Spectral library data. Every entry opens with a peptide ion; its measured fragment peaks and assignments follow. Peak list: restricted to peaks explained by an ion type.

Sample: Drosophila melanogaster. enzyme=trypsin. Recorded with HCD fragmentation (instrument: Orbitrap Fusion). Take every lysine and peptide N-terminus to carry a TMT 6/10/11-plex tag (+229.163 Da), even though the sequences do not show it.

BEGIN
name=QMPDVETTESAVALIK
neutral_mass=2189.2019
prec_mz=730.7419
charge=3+
#mz abundance assignment
171.113 4.5 internal AV
185.092 12.9 internal PD-CO
203.103 7.8 internal TT
213.087 15.0 internal PD
229.118 4.2 internal VE
230.170 35.4 intact tag
231.098 7.5 internal ET
312.155 4.7 internal PDV
358.229 17.1 b1
376.276 100.0 y1
441.198 4.9 internal PDVE
461.275 4.0 a2
489.270 43.9 b2
489.360 91.3 y2
602.444 60.3 y3
673.481 70.8 y4
701.350 74.4 b4
772.550 26.5 y5
800.418 60.3 b5
843.587 7.4 y6
901.466 5.6 a6
929.461 65.2 b6
930.618 7.6 y7
1012.498 12.7 b7-H2O
1030.509 24.5 b7
1113.545 4.9 b8-H2O
1114.548 4.9 b8-H2O isotope
1131.556 4.6 b8
1132.559 4.6 b8 isotope
1260.599 3.3 b9
1261.602 3.4 b9 isotope
END
Estimated confidence: 0.99

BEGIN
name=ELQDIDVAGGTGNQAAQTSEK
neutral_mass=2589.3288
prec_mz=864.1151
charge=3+
#mz abundance assignment
159.076 3.0 internal GT
172.071 2.3 internal GN
200.103 3.5 internal QA
229.118 2.8 internal DI
230.170 27.8 intact tag
243.108 3.4 internal NQ
255.108 3.0 internal TGN-H2O
273.118 2.8 internal TGN
300.129 3.1 internal GNQ
331.217 2.8 a1
344.144 2.7 internal DID
359.212 11.9 b1
376.275 30.2 y1
444.300 2.7 a2
472.295 11.9 b2
487.306 2.3 y2-H2O
505.317 16.8 y2
592.349 35.3 y3
600.354 14.9 b3
675.386 3.4 y4-H2O
693.396 40.7 y4
715.381 55.4 b4
803.445 6.4 y5-H2O
804.425 10.2 y5-NH3
821.455 21.8 y5
828.464 15.7 b5
874.482 4.2 y6-H2O
892.492 33.7 y6
925.480 2.7 b6-H2O
943.491 100.0 b6
963.528 21.0 y7
1014.565 3.6 a7
1042.559 32.5 b7
1074.559 2.4 y8-NH3
1091.586 2.8 y8
1113.595 23.4 b8
1170.617 9.7 b9
1227.638 6.8 b10
1262.652 2.5 y10
1328.688 2.6 b11
END
Estimated confidence: 0.99

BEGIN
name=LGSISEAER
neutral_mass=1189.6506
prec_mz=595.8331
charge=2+
#mz abundance assignment
158.093 16.6 y1-NH3
173.093 5.0 internal EA-CO
175.119 98.6 y1
199.072 4.5 internal SE-H2O
201.087 10.6 internal EA
217.082 7.3 internal SE
230.171 100.0 intact tag
287.135 12.2 y2-NH3
288.119 5.0 internal SEA
304.162 5.1 y2
315.260 27.9 a1
343.255 29.2 b1
358.173 12.8 y3-NH3
375.199 44.7 y3
400.276 12.3 b2
459.314 7.6 a3
469.298 3.8 b3-H2O
487.309 39.6 b3
504.243 4.4 y4
572.398 14.9 a4
574.248 4.0 y5-NH3
582.383 3.8 b4-H2O
586.829 18.9 p-H2O 2+
591.275 11.2 y5
600.393 32.5 b4
659.431 4.5 a5
669.415 16.6 b5-H2O
687.426 33.3 b5
704.359 6.8 y6
788.474 19.8 a6
791.392 8.7 y7
798.458 8.6 b6-H2O
816.469 59.6 b6
830.403 3.9 y8-H2O
848.414 55.6 y8
859.511 5.5 a7
887.506 25.9 b7
988.556 6.6 a8
1016.558 13.4 b8
END
Estimated confidence: 0.99

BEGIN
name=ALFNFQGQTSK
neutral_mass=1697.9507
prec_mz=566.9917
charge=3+
#mz abundance assignment
120.081 62.8 Imm-F
186.088 6.2 internal QG
230.171 21.1 intact tag
232.158 1.2 y2 2+
234.124 2.4 internal FN-CO
262.119 4.8 internal FN
273.213 5.3 a1
276.135 4.4 internal FQ
301.208 21.2 b1
333.156 1.3 internal FQG
337.706 3.4 y4-H2O 2+
376.276 26.4 y1
386.297 6.9 a2
414.292 57.3 b2
430.246 1.6 y6-H2O 2+
445.298 1.9 y2-H2O
463.309 45.8 y2
533.367 6.4 a3
546.347 3.1 y3-H2O
561.362 45.3 b3
564.357 46.7 y3
647.410 12.3 a4
674.404 4.2 y4-H2O
675.404 100.0 b4
692.416 6.4 y4
731.428 6.0 y5-H2O
732.409 4.9 y5-NH3
749.438 30.9 y5
794.479 12.0 a5
822.474 16.4 b5
860.470 3.2 y6-NH3
877.497 1.8 y6
922.539 2.0 a6
950.533 4.3 b6
1007.555 2.3 b7
END
Estimated confidence: 0.99

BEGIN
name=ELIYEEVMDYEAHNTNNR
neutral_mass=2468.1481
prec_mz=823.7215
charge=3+
#mz abundance assignment
136.076 56.0 Imm-Y
175.119 13.0 y1
209.103 8.4 internal AH
230.170 62.9 intact tag
241.081 5.1 internal EE-H2O
247.074 8.0 internal MD
252.109 7.3 internal HN
259.092 10.0 internal EE
265.118 7.0 internal YE-CO
293.113 19.6 internal YE
331.217 11.9 a1
346.142 5.0 internal VMD
359.212 34.8 b1
378.180 13.7 y6 2+
403.204 6.3 y3
413.699 5.1 y7 2+
422.155 7.0 internal YEE
444.301 8.0 a2
472.296 48.8 b2
504.251 19.5 y4
557.385 10.8 a3
585.380 100.0 b3
601.267 8.7 y5-NH3
618.294 49.4 y5
720.448 6.0 a4
738.325 6.0 y6-NH3
748.443 58.2 b4
755.353 36.0 y6
809.362 5.2 y7-NH3
826.390 42.5 y7
849.491 7.2 a5
877.485 66.2 b5
938.406 4.9 y8-NH3
955.432 23.0 y8
978.533 12.1 a6
1006.527 95.3 b6
1105.595 22.0 b7
1118.495 24.1 y9
1216.497 5.4 y10-NH3
1233.522 20.4 y10
1351.663 14.3 b9
1364.562 14.8 y11
1365.564 15.4 y11 isotope
END
Estimated confidence: 0.99

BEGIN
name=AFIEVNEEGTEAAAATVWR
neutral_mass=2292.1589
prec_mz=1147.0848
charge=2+
#mz abundance assignment
158.092 5.9 y1-NH3
159.092 5.7 Imm-W
175.119 33.3 y1
230.170 100.0 intact tag
244.093 4.1 internal NE
273.212 38.1 a1
301.207 80.5 b1
344.172 14.0 y2-NH3
361.198 12.3 y2
390.202 4.2 internal FIE
420.281 28.5 a2
448.275 96.8 b2
460.267 4.6 y3
533.365 16.8 a3
561.318 5.6 y4
561.359 50.3 b3
632.351 7.1 y5
662.407 19.3 a4
690.402 92.1 b4
703.388 8.9 y6
761.475 7.6 a5
774.424 8.7 y7
789.470 31.0 b5
845.463 27.4 y8
903.514 18.2 b6
974.506 6.1 y9
1004.562 4.6 a7
1032.556 15.1 b7
1075.552 5.2 y10
1132.574 28.1 y11
1138.581 7.6 p-NH3 2+
1161.597 11.0 b8
1261.615 15.0 y12
1262.618 16.0 y12 isotope
1390.657 8.0 y13
1391.660 9.7 y13 isotope
1448.713 4.0 b11
1449.715 4.1 b11 isotope
1487.678 5.3 y14-NH3
1488.674 6.2 y14-NH3 isotope
1504.702 20.3 y14
1505.704 23.5 y14 isotope
1603.768 13.0 y15
1604.773 18.1 y15 isotope
1732.809 12.6 y16
1733.816 19.3 y16 isotope
1845.887 5.2 y17
1846.897 9.3 y17 isotope
END
Estimated confidence: 0.99